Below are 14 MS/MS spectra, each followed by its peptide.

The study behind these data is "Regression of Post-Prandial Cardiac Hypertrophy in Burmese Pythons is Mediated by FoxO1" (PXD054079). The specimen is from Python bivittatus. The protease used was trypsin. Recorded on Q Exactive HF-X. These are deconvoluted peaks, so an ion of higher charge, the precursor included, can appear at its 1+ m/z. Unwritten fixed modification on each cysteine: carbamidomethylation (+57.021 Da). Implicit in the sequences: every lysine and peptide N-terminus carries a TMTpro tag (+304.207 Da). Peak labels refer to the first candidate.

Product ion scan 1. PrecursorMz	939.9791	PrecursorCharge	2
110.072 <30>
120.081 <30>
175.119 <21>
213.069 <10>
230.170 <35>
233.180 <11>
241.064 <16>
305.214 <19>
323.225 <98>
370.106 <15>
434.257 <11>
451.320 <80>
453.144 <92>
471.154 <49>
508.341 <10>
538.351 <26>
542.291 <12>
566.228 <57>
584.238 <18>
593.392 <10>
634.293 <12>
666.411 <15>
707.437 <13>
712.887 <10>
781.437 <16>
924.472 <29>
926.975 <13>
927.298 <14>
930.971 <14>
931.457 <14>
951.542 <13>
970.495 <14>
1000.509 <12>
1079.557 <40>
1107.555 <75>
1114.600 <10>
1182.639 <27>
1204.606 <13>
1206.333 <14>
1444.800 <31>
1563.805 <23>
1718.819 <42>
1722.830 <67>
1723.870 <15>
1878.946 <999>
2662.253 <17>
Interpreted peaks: {"175.119": "y1", "305.214": "whole tag", "434.257": "b1", "634.293": "y5", "930.971": "parent-H2O++", "931.457": "parent-NH3++", "1878.946": "parent"}
Best hit: EQLLQEAEGWSER
Estimated confidence: probable, 90%
Chemical formula: C75[13C]7H128N20[15N]2O28; Calculated mass: 1877.9444 Da; Matched intensity: 49%; Bond coverage: 3 of 12; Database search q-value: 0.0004; Organism: Python bivittatus

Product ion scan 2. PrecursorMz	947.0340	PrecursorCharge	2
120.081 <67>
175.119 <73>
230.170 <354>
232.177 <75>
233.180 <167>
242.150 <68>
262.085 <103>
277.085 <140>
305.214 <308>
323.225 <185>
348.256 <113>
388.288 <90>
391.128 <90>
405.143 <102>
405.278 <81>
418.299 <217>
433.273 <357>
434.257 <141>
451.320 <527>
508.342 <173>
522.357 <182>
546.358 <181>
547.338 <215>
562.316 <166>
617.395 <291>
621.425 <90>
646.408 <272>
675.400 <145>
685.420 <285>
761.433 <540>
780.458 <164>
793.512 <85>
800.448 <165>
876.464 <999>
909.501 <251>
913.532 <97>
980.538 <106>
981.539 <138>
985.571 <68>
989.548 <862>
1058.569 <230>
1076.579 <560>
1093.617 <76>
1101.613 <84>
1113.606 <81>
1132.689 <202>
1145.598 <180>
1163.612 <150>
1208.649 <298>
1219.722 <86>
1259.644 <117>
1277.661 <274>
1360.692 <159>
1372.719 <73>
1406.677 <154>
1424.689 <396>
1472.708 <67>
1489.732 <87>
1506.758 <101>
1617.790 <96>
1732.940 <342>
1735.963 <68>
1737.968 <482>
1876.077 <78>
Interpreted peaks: {"305.214": "whole tag", "405.278": "a1", "433.273": "b1", "451.320": "y1", "522.357": "y2", "546.358": "b2", "617.395": "b3", "685.420": "y3", "780.458": "b4", "800.448": "y4", "909.501": "b5", "913.532": "y5", "980.538": "b6", "1093.617": "b7", "1113.606": "y7", "1208.649": "b8", "1259.644": "y8-NH3"}
Best hit: QLAYEALDYAK
Estimated confidence: secure, 99%
Chemical formula: C75[13C]14H139N15[15N]4O25; Calculated mass: 1892.0541 Da; Matched intensity: 27%; Bond coverage: 10 of 10; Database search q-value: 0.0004; Organism: Python bivittatus

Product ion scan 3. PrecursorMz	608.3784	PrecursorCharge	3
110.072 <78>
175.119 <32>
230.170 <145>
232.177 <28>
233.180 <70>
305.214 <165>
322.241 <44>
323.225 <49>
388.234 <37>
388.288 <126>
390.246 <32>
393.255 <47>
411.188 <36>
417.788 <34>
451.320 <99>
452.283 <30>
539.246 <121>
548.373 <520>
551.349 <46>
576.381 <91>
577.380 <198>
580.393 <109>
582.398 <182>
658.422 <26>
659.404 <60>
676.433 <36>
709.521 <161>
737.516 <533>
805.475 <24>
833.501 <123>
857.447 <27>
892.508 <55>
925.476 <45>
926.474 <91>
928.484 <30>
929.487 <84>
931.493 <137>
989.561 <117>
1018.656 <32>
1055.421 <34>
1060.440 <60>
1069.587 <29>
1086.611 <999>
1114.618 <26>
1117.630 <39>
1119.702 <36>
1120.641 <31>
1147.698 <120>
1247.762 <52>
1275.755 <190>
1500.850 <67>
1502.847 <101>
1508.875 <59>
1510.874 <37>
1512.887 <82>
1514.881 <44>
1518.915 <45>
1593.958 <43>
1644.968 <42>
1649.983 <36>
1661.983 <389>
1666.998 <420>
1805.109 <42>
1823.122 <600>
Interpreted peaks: {"305.214": "whole tag", "411.188": "internal PPSE", "417.788": "b2++", "451.320": "y1", "539.246": "internal PPSEQ", "548.373": "y2", "658.422": "y3-H2O", "659.404": "y3-NH3", "676.433": "y3", "709.521": "a1", "737.516": "b1", "805.475": "y4", "892.508": "y5", "989.561": "y6", "1018.656": "b4", "1069.587": "y7-NH3", "1086.611": "y7", "1119.702": "a5", "1147.698": "b5", "1247.762": "a6", "1275.755": "b6", "1823.122": "parent"}
Best hit: KPPSEQPK
Estimated confidence: secure, 99%
Chemical formula: C64[13C]21H142N14[15N]6O22; Calculated mass: 1822.1134 Da; Matched intensity: 54%; Bond coverage: 7 of 7; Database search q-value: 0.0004; Organism: Python bivittatus

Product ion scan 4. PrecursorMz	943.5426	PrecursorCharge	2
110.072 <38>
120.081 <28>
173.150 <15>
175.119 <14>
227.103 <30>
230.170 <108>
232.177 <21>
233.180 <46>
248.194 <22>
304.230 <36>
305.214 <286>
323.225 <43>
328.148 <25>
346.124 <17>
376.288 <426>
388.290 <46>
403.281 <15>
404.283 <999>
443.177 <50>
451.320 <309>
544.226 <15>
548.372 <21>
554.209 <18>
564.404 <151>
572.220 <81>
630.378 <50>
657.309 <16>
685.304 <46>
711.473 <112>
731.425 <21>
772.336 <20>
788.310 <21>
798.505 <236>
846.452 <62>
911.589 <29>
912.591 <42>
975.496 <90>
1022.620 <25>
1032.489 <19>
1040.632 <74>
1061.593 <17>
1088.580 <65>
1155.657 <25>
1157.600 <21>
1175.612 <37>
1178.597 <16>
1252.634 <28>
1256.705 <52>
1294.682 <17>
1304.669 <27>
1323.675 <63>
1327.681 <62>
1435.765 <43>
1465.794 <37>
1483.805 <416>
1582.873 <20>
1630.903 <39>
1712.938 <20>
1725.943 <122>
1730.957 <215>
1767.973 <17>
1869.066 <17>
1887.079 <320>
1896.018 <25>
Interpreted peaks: {"120.081": "Imm-F", "227.103": "internal PE", "305.214": "whole tag", "328.148": "internal PET", "346.124": "internal ETD", "376.288": "a1", "404.283": "b1", "443.177": "internal PETD", "451.320": "y1", "564.404": "y2", "572.220": "internal PETDE", "630.378": "b3", "685.304": "internal PETDEI", "711.473": "y3", "731.425": "b4", "798.505": "y4", "846.452": "b5", "911.589": "y5", "975.496": "b6", "1022.620": "y6-H2O", "1040.632": "y6", "1088.580": "b7", "1155.657": "y7", "1157.600": "b8-H2O", "1175.612": "b8", "1256.705": "y8", "1304.669": "b9-H2O", "1435.765": "b10"}
Best hit: VPETDEISFLK
Estimated confidence: secure, 99%
Chemical formula: C74[13C]14H142N14[15N]4O26; Calculated mass: 1885.0694 Da; Matched intensity: 63%; Bond coverage: 9 of 10; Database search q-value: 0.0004; Organism: Python bivittatus

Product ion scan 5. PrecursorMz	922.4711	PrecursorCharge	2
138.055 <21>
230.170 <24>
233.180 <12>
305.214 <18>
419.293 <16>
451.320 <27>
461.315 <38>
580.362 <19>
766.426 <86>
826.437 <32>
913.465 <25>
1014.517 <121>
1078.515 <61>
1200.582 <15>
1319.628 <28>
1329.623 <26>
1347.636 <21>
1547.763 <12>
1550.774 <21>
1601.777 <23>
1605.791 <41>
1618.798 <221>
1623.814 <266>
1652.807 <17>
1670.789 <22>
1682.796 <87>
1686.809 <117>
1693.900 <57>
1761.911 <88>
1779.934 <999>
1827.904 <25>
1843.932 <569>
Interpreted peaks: {"305.214": "whole tag", "451.320": "y1", "461.315": "b1", "580.362": "y2", "766.426": "y4", "913.465": "parent-H2O++", "1014.517": "b6-CH4SO", "1078.515": "b6", "1200.582": "b8-CH4SO", "1319.628": "y9-CH4SO", "1329.623": "b9-CH4SO", "1843.932": "parent"}
Best hit: RPM[Oxidation]EEDGEEK
Estimated confidence: probable, 90%
Chemical formula: C64[13C]14H128N16[15N]4O28S; Calculated mass: 1842.9279 Da; Matched intensity: 33%; Bond coverage: 4 of 9; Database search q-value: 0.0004; Organism: Python bivittatus

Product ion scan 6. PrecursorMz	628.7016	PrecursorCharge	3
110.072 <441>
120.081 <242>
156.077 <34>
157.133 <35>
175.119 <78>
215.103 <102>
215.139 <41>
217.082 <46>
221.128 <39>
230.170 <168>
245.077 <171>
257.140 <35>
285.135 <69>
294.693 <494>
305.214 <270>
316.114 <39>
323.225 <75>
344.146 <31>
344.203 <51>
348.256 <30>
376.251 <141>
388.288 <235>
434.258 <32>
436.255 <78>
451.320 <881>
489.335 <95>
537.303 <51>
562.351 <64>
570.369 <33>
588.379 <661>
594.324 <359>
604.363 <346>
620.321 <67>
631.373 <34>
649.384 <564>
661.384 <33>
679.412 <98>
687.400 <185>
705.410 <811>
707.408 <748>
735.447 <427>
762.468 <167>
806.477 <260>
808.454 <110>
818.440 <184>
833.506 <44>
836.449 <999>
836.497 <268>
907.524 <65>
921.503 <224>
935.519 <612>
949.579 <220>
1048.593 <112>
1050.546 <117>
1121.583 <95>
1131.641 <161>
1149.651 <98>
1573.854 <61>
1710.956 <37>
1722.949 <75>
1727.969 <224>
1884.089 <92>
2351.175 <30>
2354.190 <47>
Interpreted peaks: {"110.072": "Imm-H", "120.081": "Imm-F", "215.139": "internal LT", "217.082": "internal DT", "257.140": "internal FH-CO", "285.135": "internal FH", "294.693": "y2++", "305.214": "whole tag", "348.256": "a1", "376.251": "b1", "451.320": "y1", "489.335": "b2", "570.369": "y2-H2O", "588.379": "y2", "604.363": "b3", "687.400": "b4-H2O", "705.410": "b4", "735.447": "y3", "808.454": "a5", "818.440": "b5-H2O", "836.449": "b5", "836.497": "y4", "907.524": "a6", "935.519": "b6", "949.579": "y5", "1048.593": "b7", "1131.641": "b8-H2O", "1149.651": "b8", "1884.089": "parent"}
Best hit: ALDTMVLTFHK
Estimated confidence: secure, 99%
Chemical formula: C74[13C]14H144N16[15N]4O22S; Calculated mass: 1883.0836 Da; Matched intensity: 64%; Bond coverage: 10 of 10; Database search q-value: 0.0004; Organism: Python bivittatus

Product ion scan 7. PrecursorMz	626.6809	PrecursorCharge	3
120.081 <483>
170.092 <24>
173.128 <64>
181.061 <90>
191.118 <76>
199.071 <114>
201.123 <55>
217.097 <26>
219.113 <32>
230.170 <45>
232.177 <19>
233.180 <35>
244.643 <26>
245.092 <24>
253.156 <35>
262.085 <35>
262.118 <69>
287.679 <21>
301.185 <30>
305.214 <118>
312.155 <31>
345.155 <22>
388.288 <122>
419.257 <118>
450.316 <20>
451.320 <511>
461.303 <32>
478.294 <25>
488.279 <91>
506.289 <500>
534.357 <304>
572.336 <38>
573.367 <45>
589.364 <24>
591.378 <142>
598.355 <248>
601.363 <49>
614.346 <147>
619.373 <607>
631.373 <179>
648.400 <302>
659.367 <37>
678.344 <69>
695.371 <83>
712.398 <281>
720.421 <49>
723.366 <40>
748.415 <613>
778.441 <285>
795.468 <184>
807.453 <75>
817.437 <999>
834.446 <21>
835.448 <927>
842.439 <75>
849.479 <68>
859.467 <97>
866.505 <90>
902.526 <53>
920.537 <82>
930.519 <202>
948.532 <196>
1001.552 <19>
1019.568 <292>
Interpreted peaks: {"120.081": "Imm-F", "173.128": "internal SL-CO", "191.118": "internal AF-CO", "201.123": "internal SL", "219.113": "internal AF", "262.085": "internal NM[Oxidation]", "262.118": "internal FN", "305.214": "whole tag", "419.257": "b1", "451.320": "y1", "478.294": "a2", "488.279": "b2-H2O", "506.289": "b2", "534.357": "y2-CH4SO", "591.378": "a3", "598.355": "y2", "601.363": "b3-H2O", "619.373": "b3", "648.400": "y3-CH4SO", "695.371": "y3-NH3", "712.398": "y3", "720.421": "a4", "748.415": "b4", "795.468": "y4-CH4SO", "807.453": "a5", "817.437": "b5-H2O", "835.448": "b5", "842.439": "y4-NH3", "859.467": "y4", "866.505": "y5-CH4SO", "920.537": "a6", "948.532": "b6", "1001.552": "b7-H2O", "1019.568": "b7"}
Best hit: NSLESLAFNM[Oxidation]K
Estimated confidence: secure, 99%
Chemical formula: C70[13C]14H138N16[15N]4O25S; Calculated mass: 1877.0214 Da; Matched intensity: 80%; Bond coverage: 10 of 10; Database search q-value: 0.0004; Organism: Python bivittatus

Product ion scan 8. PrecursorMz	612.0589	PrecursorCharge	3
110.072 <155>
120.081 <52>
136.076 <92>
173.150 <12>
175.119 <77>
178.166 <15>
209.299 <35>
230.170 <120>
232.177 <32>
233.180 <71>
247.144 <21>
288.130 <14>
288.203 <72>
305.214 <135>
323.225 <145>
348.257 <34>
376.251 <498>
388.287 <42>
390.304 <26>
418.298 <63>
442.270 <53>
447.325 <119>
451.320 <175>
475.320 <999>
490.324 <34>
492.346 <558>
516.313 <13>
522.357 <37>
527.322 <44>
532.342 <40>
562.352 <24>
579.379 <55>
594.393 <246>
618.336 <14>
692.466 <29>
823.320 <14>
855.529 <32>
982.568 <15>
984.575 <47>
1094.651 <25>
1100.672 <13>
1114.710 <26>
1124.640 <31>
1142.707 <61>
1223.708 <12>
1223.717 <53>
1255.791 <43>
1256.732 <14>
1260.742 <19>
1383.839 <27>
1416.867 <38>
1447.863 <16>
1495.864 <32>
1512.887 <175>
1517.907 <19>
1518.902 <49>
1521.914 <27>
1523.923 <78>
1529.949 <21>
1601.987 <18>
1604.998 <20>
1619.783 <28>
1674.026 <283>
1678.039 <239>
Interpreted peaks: {"136.076": "Imm-Y", "305.214": "whole tag", "390.304": "a1", "418.298": "b1", "451.320": "y1", "490.324": "b3++", "562.352": "y2-NH3", "579.379": "y2", "692.466": "y3", "855.529": "y4", "984.575": "y5", "1114.710": "a4", "1142.707": "b4", "1255.791": "b5", "1383.839": "b6", "1416.867": "y6"}
Best hit: IKEYIQK
Estimated confidence: probable, 90%
Chemical formula: C67[13C]21H147N13[15N]6O21; Calculated mass: 1833.1546 Da; Matched intensity: 16%; Bond coverage: 6 of 6; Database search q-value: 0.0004; Organism: Python bivittatus

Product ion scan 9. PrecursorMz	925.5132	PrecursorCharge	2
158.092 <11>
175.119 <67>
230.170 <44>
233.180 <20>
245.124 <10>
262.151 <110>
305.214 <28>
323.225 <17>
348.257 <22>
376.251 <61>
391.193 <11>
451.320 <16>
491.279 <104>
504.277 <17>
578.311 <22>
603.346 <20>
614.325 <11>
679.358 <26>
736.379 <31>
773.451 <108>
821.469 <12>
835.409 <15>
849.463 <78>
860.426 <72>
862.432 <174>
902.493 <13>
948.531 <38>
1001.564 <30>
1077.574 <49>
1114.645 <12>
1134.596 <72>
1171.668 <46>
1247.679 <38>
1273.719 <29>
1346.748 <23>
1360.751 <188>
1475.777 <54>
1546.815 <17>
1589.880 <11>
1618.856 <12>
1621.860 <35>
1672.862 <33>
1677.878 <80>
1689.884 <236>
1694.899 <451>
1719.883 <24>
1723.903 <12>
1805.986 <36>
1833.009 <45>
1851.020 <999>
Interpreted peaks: {"158.092": "y1-NH3", "175.119": "y1", "245.124": "y2-NH3", "262.151": "y2", "305.214": "whole tag", "348.257": "a1", "376.251": "b1", "391.193": "y3", "491.279": "b2", "504.277": "y4", "578.311": "b3", "603.346": "y5", "679.358": "b4", "736.379": "b5", "773.451": "y7", "821.469": "a6", "849.463": "b6", "902.493": "y8", "948.531": "b7", "1001.564": "y9", "1077.574": "b8", "1114.645": "y10", "1134.596": "b9", "1171.668": "y11", "1247.679": "b10", "1346.748": "b11"}
Best hit: ADSTGLVEGIVIESR
Estimated confidence: secure, 99%
Chemical formula: C73[13C]7H137N19[15N]2O28; Calculated mass: 1849.0117 Da; Matched intensity: 29%; Bond coverage: 14 of 14; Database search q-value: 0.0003; Organism: Python bivittatus

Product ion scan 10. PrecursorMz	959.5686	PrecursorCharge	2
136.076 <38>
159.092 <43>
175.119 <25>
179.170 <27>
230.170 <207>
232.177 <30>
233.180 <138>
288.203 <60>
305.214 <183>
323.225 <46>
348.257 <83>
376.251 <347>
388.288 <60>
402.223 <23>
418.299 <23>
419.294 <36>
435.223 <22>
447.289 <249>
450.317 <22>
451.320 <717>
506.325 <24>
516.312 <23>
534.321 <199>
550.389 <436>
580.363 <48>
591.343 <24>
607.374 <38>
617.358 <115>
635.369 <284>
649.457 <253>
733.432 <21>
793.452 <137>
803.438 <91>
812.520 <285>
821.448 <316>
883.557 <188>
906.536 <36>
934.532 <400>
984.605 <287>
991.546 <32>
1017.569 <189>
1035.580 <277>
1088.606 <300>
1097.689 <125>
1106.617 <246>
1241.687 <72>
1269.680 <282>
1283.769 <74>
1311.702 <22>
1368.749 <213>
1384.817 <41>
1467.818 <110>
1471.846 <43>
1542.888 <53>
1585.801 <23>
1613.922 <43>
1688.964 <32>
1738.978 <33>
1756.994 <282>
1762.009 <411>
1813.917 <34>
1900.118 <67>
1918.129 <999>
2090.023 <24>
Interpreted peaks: {"136.076": "Imm-Y", "159.092": "Imm-W", "305.214": "whole tag", "348.257": "a1", "376.251": "b1", "419.294": "a2", "435.223": "internal TAYV", "447.289": "b2", "451.320": "y1", "506.325": "a3", "516.312": "b3-H2O", "534.321": "b3", "550.389": "y2", "607.374": "a4", "617.358": "b4-H2O", "635.369": "b4", "649.457": "y3", "793.452": "a5", "803.438": "b5-H2O", "812.520": "y4", "821.448": "b5", "883.557": "y5", "906.536": "a6", "934.532": "b6", "984.605": "y6", "1017.569": "b7-H2O", "1035.580": "b7", "1088.606": "b8-H2O", "1097.689": "y7", "1106.617": "b8", "1241.687": "a9", "1269.680": "b9", "1283.769": "y8", "1368.749": "b10", "1384.817": "y9", "1467.818": "b11", "1471.846": "y10", "1542.888": "y11", "1918.129": "parent"}
Best hit: AASTWLTAYVVK
Estimated confidence: secure, 99%
Chemical formula: C78[13C]14H146N16[15N]4O23; Calculated mass: 1917.1221 Da; Matched intensity: 82%; Bond coverage: 11 of 11; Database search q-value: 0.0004; Organism: Python bivittatus

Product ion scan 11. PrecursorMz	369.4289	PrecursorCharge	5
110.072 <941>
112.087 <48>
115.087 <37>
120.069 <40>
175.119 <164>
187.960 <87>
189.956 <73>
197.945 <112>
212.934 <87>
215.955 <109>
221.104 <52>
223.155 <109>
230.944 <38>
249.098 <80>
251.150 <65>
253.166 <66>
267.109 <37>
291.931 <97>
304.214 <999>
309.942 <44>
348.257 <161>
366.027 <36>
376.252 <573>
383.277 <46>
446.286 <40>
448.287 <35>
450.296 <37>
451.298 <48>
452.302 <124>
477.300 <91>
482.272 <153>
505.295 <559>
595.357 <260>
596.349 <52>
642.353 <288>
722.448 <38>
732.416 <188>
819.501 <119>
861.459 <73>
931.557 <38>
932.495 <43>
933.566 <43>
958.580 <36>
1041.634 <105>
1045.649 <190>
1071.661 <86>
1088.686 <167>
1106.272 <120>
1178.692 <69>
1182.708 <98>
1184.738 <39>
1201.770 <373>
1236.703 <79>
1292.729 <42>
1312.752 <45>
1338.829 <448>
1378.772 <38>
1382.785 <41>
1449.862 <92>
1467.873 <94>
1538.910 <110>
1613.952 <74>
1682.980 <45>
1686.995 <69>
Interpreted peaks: {"110.072": "Imm-H", "112.087": "Imm-R-NH3", "175.119": "y1", "223.155": "internal HI-CO", "249.098": "internal EH-H2O", "251.150": "internal HI", "267.109": "internal EH", "304.214": "y2++", "348.257": "a1", "366.027": "parent-NH3^5", "376.252": "b1", "383.277": "internal ILR", "477.300": "a2", "482.272": "internal LRPD", "505.295": "b2", "642.353": "b3", "722.448": "y3", "819.501": "y4", "958.580": "y5-NH3", "1071.661": "y6-NH3", "1088.686": "y6", "1184.738": "y7-NH3", "1201.770": "y7", "1236.703": "b8", "1338.829": "y8", "1449.862": "y9-H2O", "1467.873": "y9"}
Best hit: AEHILRPDKR
Estimated confidence: secure, 99%
Chemical formula: C69[13C]14H141N21[15N]4O21; Calculated mass: 1842.1085 Da; Matched intensity: 67%; Bond coverage: 8 of 9; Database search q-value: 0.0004; Organism: Python bivittatus

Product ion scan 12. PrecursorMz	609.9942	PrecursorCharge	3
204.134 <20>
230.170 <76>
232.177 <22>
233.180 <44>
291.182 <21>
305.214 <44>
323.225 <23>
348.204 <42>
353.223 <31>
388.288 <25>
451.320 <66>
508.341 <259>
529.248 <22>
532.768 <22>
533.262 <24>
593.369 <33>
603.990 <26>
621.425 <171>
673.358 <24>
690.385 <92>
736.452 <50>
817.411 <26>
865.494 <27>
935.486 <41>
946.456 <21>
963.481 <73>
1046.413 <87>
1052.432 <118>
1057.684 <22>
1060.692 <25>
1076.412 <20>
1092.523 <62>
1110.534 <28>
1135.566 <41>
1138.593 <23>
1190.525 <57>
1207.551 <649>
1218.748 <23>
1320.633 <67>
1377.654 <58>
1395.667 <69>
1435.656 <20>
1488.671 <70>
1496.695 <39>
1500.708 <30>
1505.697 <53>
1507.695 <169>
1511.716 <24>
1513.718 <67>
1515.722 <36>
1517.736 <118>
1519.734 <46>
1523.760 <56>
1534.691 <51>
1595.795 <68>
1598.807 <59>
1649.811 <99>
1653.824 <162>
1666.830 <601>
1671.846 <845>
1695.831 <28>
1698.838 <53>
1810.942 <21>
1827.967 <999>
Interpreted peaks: {"305.214": "whole tag", "451.320": "y1", "508.341": "y2", "603.990": "parent-H2O+++", "621.425": "y3", "673.358": "b3-NH3", "690.385": "b3", "736.452": "y4", "817.411": "b5-NH3", "865.494": "y5", "935.486": "a6", "946.456": "b6-NH3", "963.481": "b6", "1092.523": "b7", "1138.593": "y8", "1190.525": "b8-NH3", "1207.551": "b8", "1320.633": "b9", "1377.654": "b10", "1827.967": "parent"}
Best hit: NRDGSEEDIGK
Estimated confidence: secure, 99%
Chemical formula: C63[13C]14H128N18[15N]4O28; Calculated mass: 1826.9620 Da; Matched intensity: 44%; Bond coverage: 6 of 10; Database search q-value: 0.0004; Organism: Python bivittatus

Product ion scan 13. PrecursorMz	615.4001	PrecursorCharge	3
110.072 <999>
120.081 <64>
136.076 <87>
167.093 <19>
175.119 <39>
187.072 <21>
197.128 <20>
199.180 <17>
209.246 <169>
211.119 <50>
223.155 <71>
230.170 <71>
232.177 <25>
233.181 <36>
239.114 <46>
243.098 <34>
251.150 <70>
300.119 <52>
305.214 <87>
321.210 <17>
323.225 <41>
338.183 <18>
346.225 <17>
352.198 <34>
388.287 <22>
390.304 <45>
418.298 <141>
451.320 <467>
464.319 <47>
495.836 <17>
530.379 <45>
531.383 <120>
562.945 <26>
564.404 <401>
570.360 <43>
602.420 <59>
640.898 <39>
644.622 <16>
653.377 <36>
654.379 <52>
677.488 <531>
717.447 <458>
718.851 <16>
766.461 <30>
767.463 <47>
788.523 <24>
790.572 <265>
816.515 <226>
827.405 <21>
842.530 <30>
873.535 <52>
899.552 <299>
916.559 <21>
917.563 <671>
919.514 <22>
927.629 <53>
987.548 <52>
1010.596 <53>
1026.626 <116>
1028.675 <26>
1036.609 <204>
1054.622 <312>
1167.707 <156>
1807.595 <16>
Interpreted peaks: {"110.072": "Imm-H", "187.072": "internal AD", "211.119": "internal TH-CO", "223.155": "internal HL-CO", "239.114": "internal TH", "251.150": "internal HL", "305.214": "whole tag", "338.183": "internal VTH", "352.198": "internal THL", "390.304": "a1", "418.298": "b1", "451.320": "y1", "464.319": "y5++", "531.383": "b2", "564.404": "y2", "602.420": "b3", "640.898": "b9++", "677.488": "y3", "717.447": "b4", "788.523": "a5", "790.572": "y4", "816.515": "b5", "899.552": "b6-H2O", "917.563": "b6", "927.629": "y5", "1026.626": "a7", "1028.675": "y6", "1036.609": "b7-H2O", "1054.622": "b7", "1167.707": "b8"}
Best hit: LLADVTHLLLK
Estimated confidence: secure, 99%
Chemical formula: C74[13C]14H152N16[15N]4O21; Calculated mass: 1843.1792 Da; Matched intensity: 82%; Bond coverage: 10 of 10; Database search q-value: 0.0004; Organism: Python bivittatus

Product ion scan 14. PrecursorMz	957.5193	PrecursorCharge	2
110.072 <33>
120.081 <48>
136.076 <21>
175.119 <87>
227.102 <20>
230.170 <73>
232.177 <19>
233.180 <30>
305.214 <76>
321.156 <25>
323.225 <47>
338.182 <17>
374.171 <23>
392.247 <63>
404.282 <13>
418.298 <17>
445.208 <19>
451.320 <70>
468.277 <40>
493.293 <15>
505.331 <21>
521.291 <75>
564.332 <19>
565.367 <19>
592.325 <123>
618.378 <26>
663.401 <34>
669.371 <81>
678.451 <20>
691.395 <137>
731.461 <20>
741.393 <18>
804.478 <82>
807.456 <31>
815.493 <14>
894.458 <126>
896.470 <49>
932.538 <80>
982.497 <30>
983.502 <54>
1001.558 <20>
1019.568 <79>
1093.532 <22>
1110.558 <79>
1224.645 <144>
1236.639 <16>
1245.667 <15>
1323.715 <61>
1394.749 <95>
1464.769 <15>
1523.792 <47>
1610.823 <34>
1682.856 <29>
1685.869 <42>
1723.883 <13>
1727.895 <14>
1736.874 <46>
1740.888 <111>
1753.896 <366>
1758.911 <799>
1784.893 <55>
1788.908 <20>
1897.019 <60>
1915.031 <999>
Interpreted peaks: {"120.081": "Imm-F", "136.076": "Imm-Y", "175.119": "y1", "305.214": "whole tag", "321.156": "y2-NH3", "338.182": "y2", "374.171": "internal PEF", "392.247": "b1", "445.208": "internal PEFA", "493.293": "a2", "521.291": "b2", "564.332": "a3", "592.325": "b3", "663.401": "a4", "669.371": "y5", "691.395": "b4", "804.478": "b5", "932.538": "b6", "982.497": "y8", "1001.558": "b7-H2O", "1019.568": "b7", "1093.532": "y9-NH3", "1110.558": "y9", "1245.667": "b9"}
Best hit: SEAVLQSPEFAIYR
Estimated confidence: secure, 99%
Chemical formula: C81[13C]7H137N19[15N]2O26; Calculated mass: 1913.0219 Da; Matched intensity: 25%; Bond coverage: 10 of 13; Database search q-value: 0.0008; Organism: Python bivittatus